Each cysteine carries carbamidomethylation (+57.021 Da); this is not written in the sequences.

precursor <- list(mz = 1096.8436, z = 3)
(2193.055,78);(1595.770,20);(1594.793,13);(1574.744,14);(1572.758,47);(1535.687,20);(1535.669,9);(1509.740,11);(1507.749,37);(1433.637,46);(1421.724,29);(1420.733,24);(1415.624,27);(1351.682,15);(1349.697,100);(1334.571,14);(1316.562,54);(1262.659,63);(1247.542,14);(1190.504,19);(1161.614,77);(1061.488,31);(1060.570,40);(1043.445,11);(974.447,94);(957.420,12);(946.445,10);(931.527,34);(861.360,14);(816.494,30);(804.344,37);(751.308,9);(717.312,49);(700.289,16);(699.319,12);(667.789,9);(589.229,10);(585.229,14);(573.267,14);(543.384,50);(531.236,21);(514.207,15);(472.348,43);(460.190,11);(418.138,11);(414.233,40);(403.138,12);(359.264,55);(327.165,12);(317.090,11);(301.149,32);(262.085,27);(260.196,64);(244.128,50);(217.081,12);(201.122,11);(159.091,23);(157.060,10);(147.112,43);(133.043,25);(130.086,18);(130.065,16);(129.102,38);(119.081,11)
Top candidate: KCNQWSGLSEGSVTCSSASTTEDCIALVLK
ID confidence: 99%
PTMs: only the fixed ones
Elemental formula: C135H222N38O51S3
Error: -0.6 ppm
Intensity explained: 74%
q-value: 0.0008
Source protein: Lactotransferrin (LTF, P02788)
Location: 376-405
Protein's organism: Homo sapiens
Precursor neutral mass: 3287.509 Da
Stretches of unproven order: K1-Q4, T14-C15, C24-I25
Peaks accounted for: y1-H2O = 129.102; y1-NH3 = 130.086; C(cam) immonium = 133.043; y1 = 147.112; W immonium = 159.091; LS internal = 201.122; SE internal = 217.081; GSV internal = 244.128; y2 = 260.196; TC internal = 262.085; y3 = 359.264; CNQ internal = 403.138; y4 = 472.348; b4-NH3 = 514.207; b4 = 531.236; y5 = 543.384; b12 2+ = 667.789; b5-NH3 = 700.289; b5 = 717.312; b6 = 804.344; y7 = 816.494; b7 = 861.360; y8 = 931.527; b8-NH3 = 957.420; b8 = 974.447; y9 = 1060.570; b9 = 1061.488; y10 = 1161.614; b10 = 1190.504; b11 = 1247.542; y11 = 1262.659; b12-H2O = 1316.562; b12 = 1334.571; y12 = 1349.697; b13-H2O = 1415.624; y13 = 1420.733; b13 = 1433.637; y14 = 1507.749; y15 = 1594.793

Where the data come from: The sample is from Homo sapiens. Sample conditions: strain: peripheral blood mononuclear cells; material: whole cell lysate; extract: affinity pull-down on immobilised UNC0965 (biotinylated UNC0638). Enzyme: trypsin. Acquisition was done on Q Exactive. Fragment m/z values are singly charged equivalents where a charge could be assigned, and as recorded otherwise.